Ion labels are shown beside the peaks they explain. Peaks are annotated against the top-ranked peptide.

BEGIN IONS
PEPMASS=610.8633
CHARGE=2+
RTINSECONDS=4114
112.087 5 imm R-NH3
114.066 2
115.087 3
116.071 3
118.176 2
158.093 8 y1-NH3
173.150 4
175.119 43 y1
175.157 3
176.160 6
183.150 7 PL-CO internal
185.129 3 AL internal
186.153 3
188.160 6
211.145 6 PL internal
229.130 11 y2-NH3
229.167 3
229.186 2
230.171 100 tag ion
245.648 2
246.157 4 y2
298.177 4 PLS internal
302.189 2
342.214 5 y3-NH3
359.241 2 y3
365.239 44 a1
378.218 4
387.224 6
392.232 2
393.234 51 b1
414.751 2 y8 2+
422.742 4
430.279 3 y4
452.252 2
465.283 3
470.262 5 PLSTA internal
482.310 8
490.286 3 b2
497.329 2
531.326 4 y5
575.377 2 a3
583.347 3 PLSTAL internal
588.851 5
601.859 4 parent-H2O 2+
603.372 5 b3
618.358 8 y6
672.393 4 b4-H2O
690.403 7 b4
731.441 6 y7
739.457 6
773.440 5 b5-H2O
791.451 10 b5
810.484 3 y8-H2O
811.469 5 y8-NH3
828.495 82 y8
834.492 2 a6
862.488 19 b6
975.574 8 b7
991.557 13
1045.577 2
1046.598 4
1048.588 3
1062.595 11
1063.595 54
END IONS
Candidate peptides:
* (+229.16)-YPLSTALAR, 99%
Mods: a TMT 6/10/11-plex tag on the N-terminus
Molecular formula: C53[13C]4H94N13[15N]O15
Calculated monoisotopic mass: 1219.7128 Da
Error: -0.6 ppm
Matched intensity: 74%
Backbone bonds with an ion: 8 of 8
Protein: Argininosuccinate synthase (argG, Q31SC8)
Residues the ladder does not order: none

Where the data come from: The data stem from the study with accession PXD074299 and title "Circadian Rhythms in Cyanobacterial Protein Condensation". The sample material stems from Synechococcus elongatus PCC 7942 = FACHB-805. The study asks how the circadian clock controls glycogen metabolism in the cyanobacterium Synechococcus elongatus PCC 7942, focusing on rhythmic condensation of glycogen synthase GlgA. Cells collected at dawn and dusk were separated into insoluble pellet and soluble supernatant fractions, and their proteomes were compared by TMT-labelled quantitative proteomics. Recorded for this sample: strain: PCC 7942; time: dusk; extract: insoluble pellet fraction. Cleavage enzyme: trypsin. MS/MS on Orbitrap Fusion Lumos, fragmentation by HCD.